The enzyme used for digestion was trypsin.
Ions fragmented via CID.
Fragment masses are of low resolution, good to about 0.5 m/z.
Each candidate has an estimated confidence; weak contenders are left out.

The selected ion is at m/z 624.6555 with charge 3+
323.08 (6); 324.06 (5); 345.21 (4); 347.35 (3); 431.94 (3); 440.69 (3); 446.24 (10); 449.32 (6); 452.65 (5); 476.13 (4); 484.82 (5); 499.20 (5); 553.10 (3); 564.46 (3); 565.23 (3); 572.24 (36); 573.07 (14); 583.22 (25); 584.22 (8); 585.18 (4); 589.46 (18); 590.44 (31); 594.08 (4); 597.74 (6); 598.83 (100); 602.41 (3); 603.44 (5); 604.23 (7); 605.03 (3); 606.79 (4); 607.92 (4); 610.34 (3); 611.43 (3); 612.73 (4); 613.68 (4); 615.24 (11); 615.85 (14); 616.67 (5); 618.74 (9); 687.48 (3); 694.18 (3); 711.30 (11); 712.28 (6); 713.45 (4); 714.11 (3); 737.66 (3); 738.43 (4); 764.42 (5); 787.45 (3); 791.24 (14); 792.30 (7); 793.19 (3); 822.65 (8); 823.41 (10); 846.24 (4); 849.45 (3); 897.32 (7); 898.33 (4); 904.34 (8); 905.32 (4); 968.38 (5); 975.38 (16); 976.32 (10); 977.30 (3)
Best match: [Carbamidomethyl]-ARVDEYLAWQHTGLR (0.55); ARVD[Carbamidomethyl]EYLAWQHTGLR (0.10)
Fragment assignments (first sequence): y3 (345.21) | y4 (446.24) | y5 (583.22) | y6 (711.30) | y7 (897.32) | y8 (968.38) | b4 (499.20) | b6 (791.24) | b7 (904.34) | b8 (975.38) | y5-H2O (565.23) | b9-H2O++ (572.24) | precursor-H2O+++ (618.74) | y5 M+1 (584.22) | y6 M+1 (712.28) | b6 M+1 (792.30) | y7 M+1 (898.33) | b7 M+1 (905.32) | b8 M+1 (976.32)